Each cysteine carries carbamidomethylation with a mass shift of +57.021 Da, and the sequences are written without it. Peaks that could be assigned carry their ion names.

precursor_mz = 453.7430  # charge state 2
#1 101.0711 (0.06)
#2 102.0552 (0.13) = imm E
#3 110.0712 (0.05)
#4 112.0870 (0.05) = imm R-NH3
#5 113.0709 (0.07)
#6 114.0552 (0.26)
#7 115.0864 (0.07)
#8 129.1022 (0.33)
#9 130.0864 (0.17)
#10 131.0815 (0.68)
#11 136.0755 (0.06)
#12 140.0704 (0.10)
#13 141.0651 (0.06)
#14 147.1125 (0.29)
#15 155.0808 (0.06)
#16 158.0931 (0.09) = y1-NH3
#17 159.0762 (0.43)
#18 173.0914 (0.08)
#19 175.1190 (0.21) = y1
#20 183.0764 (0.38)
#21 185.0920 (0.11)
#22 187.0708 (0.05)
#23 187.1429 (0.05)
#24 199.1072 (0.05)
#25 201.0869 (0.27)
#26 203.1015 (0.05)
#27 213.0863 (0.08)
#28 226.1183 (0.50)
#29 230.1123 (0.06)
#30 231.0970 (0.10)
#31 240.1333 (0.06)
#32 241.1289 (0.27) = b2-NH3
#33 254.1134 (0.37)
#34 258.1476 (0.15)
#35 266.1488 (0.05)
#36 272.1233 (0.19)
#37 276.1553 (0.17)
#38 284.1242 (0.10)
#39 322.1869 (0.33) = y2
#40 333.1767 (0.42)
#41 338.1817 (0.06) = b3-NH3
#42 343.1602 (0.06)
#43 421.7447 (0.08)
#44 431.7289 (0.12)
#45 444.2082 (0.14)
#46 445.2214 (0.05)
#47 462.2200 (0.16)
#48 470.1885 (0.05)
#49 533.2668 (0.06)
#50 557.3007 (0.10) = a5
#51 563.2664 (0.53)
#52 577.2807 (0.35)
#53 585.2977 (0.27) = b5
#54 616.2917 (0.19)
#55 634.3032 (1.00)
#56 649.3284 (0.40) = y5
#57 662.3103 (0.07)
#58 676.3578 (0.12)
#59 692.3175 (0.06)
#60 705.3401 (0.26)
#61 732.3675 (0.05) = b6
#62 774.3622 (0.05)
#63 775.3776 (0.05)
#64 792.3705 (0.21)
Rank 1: TRPTEFR (prob. 0.80)

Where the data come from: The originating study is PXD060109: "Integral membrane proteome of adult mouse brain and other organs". The sample analysed here came from Mus musculus. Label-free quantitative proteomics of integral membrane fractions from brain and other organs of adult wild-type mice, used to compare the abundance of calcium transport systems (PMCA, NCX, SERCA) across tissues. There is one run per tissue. Sample details: genotype: wild type; material: bladder; extract: integral membrane fraction (carbonate-extracted); time: adult. Enzymatic digestion was performed using trypsin.